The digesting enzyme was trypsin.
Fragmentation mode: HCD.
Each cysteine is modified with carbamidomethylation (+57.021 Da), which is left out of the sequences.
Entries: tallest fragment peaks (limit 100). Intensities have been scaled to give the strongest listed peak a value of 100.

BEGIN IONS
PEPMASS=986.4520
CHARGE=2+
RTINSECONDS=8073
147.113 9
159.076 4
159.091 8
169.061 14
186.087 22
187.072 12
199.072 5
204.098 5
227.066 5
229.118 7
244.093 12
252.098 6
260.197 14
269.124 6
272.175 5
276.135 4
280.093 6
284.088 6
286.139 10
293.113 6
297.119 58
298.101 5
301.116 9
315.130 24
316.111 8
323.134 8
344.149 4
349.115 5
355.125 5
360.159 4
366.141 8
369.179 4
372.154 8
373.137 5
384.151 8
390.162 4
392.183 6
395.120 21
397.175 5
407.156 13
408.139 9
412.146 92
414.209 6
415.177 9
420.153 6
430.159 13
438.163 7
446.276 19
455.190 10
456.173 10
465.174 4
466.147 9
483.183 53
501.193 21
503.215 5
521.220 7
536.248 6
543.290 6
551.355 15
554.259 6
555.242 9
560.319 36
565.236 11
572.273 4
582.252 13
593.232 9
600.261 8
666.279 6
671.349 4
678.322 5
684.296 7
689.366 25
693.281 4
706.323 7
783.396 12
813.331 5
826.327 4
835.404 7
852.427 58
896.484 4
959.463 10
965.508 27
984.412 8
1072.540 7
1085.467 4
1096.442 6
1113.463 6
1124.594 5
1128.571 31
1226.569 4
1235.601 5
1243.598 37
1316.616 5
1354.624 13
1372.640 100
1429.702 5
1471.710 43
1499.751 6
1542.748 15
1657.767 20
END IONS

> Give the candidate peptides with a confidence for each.
EGQDAVEDYIYENWIK, very strong, 99%

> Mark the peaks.
1372.64 is y10 | 412.15 is b4-18 | 297.12 is b3-18 | 852.43 is y6 | 483.18 is b5-18 | 1471.71 is y11 | 1243.60 is y9 | 560.32 is y4 | 1128.57 is y8 | 965.51 is y7 | 689.37 is y5 | 315.13 is b3 | 186.09 is int(GQ) | 501.19 is b5 | 1657.77 is y13 | 446.28 is y3 | 1542.75 is y12 | 260.20 is y2 | 169.06 is b2-18 | 407.16 is int(YEN) | 430.16 is b4 | 582.25 is b6-18 | 1354.62 is y10-18 | 244.09 is int(QD) | 187.07 is b2 | 286.14 is int(DAV) | 301.12 is int(GQD) | 593.23 is int(YENW) | 147.11 is y1 | 408.14 is int(EDY) | 555.24 is int(DYIY) | 159.09 is imm W | 372.15 is int(GQDA) | 600.26 is b6 | 835.40 is y6-17 | 229.12 is int(VE) | 543.29 is y4-17 | 293.11 is int(YE) | 392.18 is int(DYI) | 298.10 is b3-17 | 1226.57 is y9-17 | 671.35 is y5-18 | 826.33 is b8-18 | 159.08 is a2